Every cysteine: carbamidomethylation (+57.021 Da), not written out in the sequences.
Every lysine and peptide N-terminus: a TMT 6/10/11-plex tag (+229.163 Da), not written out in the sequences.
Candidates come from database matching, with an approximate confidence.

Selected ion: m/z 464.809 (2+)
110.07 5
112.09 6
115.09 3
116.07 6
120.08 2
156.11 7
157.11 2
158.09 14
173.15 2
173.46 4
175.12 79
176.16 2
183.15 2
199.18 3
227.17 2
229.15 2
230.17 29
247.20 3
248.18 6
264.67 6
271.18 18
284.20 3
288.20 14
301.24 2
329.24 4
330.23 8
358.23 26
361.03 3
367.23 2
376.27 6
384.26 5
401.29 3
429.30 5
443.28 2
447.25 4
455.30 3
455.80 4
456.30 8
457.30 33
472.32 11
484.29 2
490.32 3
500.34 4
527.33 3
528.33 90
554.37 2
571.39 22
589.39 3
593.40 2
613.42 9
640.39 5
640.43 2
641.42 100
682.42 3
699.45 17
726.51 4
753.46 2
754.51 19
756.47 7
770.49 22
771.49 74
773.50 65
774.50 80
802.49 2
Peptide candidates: {"ALGGILR": "very weak, 35%", "AGLGILR": "very weak, 30%"}
The peaks leave doubt about the order of one residue pair.
Peaks accounted for (top candidate): 641.42 = b5 | 528.33 = b4 | 175.12 = y1 | 230.17 = whole tag | 754.51 = b6 | 271.18 = y2-NH3 | 288.20 = y2 | 158.09 = y1-NH3 | 613.42 = a5 | 456.30 = prec-NH3^2 | 112.09 = R-NH3 immonium | 384.26 = y3-NH3 | 455.80 = prec-H2O^2 | 500.34 = a4 | 726.51 = a6 | 284.20 = int GIL | 401.29 = y3 | 157.11 = y1-H2O

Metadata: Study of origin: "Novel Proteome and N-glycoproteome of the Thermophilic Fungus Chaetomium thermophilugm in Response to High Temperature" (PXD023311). The biological material was derived from Thermochaetoides thermophila. Conditions of this sample: strain: CGMCC 3.17990; material: mycelium; medium: CCM medium; time: 3 days growth; temperature: 30, 50 and 55 °C mixed in one TMT set; fraction: 8. The sample was digested using trypsin. Which instrument and fragmentation? Q Exactive Plus and HCD.